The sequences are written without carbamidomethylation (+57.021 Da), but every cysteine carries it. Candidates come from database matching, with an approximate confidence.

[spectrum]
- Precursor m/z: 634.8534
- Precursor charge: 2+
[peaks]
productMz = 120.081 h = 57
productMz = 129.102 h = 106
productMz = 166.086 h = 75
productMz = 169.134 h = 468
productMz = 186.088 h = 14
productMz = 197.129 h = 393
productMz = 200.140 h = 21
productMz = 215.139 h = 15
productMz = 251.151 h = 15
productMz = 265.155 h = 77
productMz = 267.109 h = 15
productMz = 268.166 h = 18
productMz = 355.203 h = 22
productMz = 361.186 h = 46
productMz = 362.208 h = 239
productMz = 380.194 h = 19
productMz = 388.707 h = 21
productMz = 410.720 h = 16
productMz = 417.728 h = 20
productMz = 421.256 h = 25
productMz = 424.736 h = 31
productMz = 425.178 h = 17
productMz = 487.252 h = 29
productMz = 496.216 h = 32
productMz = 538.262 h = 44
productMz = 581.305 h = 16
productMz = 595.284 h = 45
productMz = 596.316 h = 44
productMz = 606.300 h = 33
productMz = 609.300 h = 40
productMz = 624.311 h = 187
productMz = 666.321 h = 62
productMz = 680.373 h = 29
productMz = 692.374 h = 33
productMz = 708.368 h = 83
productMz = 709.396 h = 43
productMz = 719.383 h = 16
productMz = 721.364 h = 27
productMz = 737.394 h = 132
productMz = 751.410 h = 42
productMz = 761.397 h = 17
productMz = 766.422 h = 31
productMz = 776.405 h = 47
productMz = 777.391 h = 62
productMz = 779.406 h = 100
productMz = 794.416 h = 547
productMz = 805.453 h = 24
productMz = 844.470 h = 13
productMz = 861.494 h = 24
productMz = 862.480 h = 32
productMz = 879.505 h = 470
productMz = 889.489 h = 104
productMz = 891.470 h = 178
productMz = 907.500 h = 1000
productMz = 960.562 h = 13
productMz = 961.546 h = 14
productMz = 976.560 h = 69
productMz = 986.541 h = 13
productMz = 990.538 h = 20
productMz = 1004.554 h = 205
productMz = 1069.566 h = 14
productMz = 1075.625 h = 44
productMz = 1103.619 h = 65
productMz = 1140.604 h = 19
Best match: KAGTEHLGLPVF (99%)
Modifications: none; Explained intensity: 80%; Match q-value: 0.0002
Marked peaks: F immonium = 120.081, y1 = 166.086, internal PV-CO = 169.134, internal PV = 197.129, b2 = 200.140, internal HL = 251.151, y2 = 265.155, internal EH = 267.109, internal GLP = 268.166, y3 = 362.208, internal EHL = 380.194, b8-H2O^2 = 388.707, internal HLGL = 421.256, internal GTEH = 425.178, b5 = 487.252, a6 = 596.316, b6-H2O = 606.300, b6 = 624.311, a7 = 709.396, b7-H2O = 719.383, b7 = 737.394, a8 = 766.422, b8-H2O = 776.405, b8-NH3 = 777.391, b8 = 794.416, a9 = 879.505, b9-H2O = 889.489, b9 = 907.500, a10 = 976.560, b10-H2O = 986.541, b10 = 1004.554, y10 = 1069.566, a11 = 1075.625, b11 = 1103.619, y11 = 1140.604

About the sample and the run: The sample was obtained from Caenorhabditis elegans. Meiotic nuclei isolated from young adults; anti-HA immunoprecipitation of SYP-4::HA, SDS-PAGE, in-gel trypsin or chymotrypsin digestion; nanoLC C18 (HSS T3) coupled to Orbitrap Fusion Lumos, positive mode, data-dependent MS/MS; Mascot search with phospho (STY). Sample conditions: strain: syp-4::ha(ie29); gfp::cosa-1(meIs8); genotype: HA-tagged SYP-4, GFP-tagged COSA-1; material: meiotic nuclei from germline; time: young adult (48 hours after L1); medium: peptone-enriched nematode growth medium with E. coli OP50; treatment: bait: anti-HA antibody (SYP-4::HA); extract: anti-HA immunoprecipitation, in-gel digestion. Proteins were cut into peptides with chymotrypsin.